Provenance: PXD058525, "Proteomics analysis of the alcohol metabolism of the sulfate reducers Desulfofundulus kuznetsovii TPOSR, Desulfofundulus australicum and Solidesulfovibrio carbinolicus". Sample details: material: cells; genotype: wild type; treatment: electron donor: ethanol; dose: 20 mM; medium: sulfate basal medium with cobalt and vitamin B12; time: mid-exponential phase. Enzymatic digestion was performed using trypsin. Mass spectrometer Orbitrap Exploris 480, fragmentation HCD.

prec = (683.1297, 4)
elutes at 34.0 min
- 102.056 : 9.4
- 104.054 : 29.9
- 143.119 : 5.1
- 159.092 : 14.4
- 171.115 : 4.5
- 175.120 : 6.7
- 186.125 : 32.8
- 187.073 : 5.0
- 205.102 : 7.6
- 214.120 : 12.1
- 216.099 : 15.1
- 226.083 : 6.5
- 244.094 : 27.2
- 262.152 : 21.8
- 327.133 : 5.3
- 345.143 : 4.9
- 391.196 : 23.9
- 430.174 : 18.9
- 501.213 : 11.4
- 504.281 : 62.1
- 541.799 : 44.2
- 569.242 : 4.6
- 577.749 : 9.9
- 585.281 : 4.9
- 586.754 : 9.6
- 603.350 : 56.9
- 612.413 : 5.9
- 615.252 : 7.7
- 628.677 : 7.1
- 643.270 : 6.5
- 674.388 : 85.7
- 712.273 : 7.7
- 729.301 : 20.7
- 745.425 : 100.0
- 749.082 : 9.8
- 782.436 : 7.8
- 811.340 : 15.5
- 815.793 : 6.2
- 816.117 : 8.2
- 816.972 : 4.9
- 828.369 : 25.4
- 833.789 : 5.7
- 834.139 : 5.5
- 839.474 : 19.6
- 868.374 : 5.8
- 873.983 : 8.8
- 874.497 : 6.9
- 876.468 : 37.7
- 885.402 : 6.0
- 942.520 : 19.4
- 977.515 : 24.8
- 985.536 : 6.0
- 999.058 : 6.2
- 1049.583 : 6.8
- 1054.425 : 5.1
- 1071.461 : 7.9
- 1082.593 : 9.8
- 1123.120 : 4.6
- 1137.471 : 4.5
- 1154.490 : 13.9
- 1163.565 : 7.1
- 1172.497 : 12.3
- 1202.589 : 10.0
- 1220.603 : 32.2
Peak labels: 175.120 (y1), 873.983 (y15++), 942.520 (y16++), 628.677 (y16+++), 999.058 (y17++), 1049.583 (y18++), 1123.120 (y19++), 749.082 (y19+++), 815.793 (y21+++), 839.474 (y22+++), 214.120 (b2), 186.125 (a2), 102.056 (immonium E)
Shortlist:
- NVATVFTIHDLSLITLPERHPAER [90%]
Mods: none
Elemental formula: C122H197N35O36
Bond coverage: 8 of 23
Residues the ladder does not order: N1-V2, T4-V5, D10-E23
Likely co-fragmented peptide: NEWANNVGGETMAAVIESR, 3+, precursor 683.33. Ions: 244.094 (b2), 262.152 (y2), 391.196 (y3), 430.174 (b3), 501.213 (b4), 504.281 (y4), 603.350 (y5), 674.388 (y6), 729.301 (b6), 745.425 (y7), 828.369 (b7), 876.468 (y8), 977.515 (y9), 1071.461 (b10), 1220.603 (y12)